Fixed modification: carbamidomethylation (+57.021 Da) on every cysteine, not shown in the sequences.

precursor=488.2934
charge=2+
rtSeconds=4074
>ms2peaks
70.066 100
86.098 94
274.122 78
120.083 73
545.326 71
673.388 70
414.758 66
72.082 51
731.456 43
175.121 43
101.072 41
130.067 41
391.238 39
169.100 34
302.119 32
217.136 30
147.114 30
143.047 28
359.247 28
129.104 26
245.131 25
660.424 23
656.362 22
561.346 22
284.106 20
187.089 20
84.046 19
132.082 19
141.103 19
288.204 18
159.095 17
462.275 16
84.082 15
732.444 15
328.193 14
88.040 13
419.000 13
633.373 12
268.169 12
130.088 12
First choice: FPAVVAPFK
Confidence in the match: high, 99%
Not ruled out: none
Elemental formula: C50H74N10O10; Precursor neutral mass: 974.572 Da; Peptide ends: one end was not made by the enzyme; Stretches of unproven order: P7-F8
Assignments:
147.114 y1
391.238 y3
462.275 y4
561.346 y5
660.424 y6
731.456 y7
414.758 y8(2+)
245.131 b2
129.104 y1-H2O
130.088 y1-NH3
217.136 a2
268.169 int(PAV)
70.066 Imm-P
72.082 Imm-V
84.082 Imm-K-NH3
120.083 Imm-F

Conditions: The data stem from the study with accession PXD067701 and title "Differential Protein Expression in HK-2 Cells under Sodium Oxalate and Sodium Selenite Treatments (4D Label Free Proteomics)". The origin of the sample is Homo sapiens. Experimental condition: strain: HK-2; material: cells; treatment: sodium oxalate. Protease used: trypsin. For these measurements the instrument was Q Exactive and fragmentation was done by HCD.